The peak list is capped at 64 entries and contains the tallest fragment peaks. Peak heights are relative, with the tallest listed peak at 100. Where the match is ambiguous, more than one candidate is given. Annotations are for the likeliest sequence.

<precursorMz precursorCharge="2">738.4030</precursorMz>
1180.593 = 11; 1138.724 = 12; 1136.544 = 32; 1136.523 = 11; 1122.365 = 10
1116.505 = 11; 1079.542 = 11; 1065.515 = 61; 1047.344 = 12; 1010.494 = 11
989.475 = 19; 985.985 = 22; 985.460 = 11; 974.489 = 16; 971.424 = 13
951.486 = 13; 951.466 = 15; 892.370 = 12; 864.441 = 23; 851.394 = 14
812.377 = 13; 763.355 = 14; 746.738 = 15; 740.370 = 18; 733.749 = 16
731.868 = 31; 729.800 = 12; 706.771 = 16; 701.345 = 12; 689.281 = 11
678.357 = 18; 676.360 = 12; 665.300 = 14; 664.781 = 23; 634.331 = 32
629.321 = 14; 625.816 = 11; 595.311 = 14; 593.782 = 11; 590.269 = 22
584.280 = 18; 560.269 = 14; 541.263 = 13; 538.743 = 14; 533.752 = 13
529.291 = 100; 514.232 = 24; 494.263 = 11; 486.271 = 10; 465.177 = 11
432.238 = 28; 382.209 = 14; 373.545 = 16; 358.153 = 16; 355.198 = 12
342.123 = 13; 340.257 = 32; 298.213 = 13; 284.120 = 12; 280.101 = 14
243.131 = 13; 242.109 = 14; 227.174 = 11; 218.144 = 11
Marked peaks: y4 at 432.238; y5 at 529.291; y6 at 676.360; y7++ at 382.209; y8 at 864.441; y9 at 951.486; y11 at 1065.515; y12 at 1136.544; b2 at 227.174; b3 at 340.257; y12-NH3++ at 560.269; internal ILA at 298.213
Candidates, best first: {"IILAGGSTSFPGLDK": "99%"}
Modifications: none; Precursor mass error: -7.9 ppm; Bonds covered: 9 of 14; Peptide ends: one end was not made by the enzyme; Order not shown by the fragments: G12-K15

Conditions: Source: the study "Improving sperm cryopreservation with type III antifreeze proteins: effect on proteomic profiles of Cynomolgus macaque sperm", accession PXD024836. Recorded for this sample: organism: Macaca fascicularis; material: sperm. Digestion: trypsin. The data come from timsTOF Pro.